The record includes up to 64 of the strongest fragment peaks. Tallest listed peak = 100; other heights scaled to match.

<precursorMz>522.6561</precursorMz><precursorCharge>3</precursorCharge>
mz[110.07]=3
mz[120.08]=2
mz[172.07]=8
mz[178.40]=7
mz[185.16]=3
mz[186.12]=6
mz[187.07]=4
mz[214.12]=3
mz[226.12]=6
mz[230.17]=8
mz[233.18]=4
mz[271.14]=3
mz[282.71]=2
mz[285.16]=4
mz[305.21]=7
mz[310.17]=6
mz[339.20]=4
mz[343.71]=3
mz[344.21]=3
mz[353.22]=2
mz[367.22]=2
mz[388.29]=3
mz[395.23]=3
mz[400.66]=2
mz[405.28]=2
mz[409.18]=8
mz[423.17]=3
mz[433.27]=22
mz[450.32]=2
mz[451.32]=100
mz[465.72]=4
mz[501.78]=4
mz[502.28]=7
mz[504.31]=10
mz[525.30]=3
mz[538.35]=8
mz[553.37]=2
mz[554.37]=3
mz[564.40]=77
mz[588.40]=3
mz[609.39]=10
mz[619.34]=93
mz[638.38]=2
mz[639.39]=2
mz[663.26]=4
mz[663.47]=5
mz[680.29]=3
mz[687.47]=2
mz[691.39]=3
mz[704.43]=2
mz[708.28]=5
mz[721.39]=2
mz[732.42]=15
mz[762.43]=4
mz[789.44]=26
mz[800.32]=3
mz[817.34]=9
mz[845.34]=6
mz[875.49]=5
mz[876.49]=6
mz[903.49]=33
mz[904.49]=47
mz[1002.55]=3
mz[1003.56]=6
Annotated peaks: 451.32 y1, 564.40 y2, 282.71 y2^2+, 663.47 y3, 433.27 b1, 504.31 b2, 619.34 b3, 732.42 b4, 789.44 b5, 903.49 b6, 1002.55 b7, 405.28 a1, 704.43 a4, 875.49 a6, 172.07 internal GN, 186.12 internal NV-CO, 187.07 internal AD, 214.12 internal NV, 271.14 internal GNV, 285.16 internal IGN, 305.21 tag ion
Interpretation: (tmtpro)-QADIGNVIK(tmtpro) 99%
Molecular formula: C57[13C]14H122N14[15N]4O20 | Calculated monoisotopic mass: 1564.9434 Da | Precursor mass error: +2.0 ppm | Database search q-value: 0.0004 | From protein: Actin-related protein 2/3 complex subunit 5 (ARC15, P40518) | Protein positions: 90-98 | Neutral mass: 1564.946 Da

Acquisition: Species of origin: Saccharomyces cerevisiae. The sample: strain: W303; material: cells; genotype: wild type; medium: YEPD (yeast extract, peptone, glucose); method: TMT isobaric labelling. The proteins had been digested by trypsin. Ions fragmented via HCD.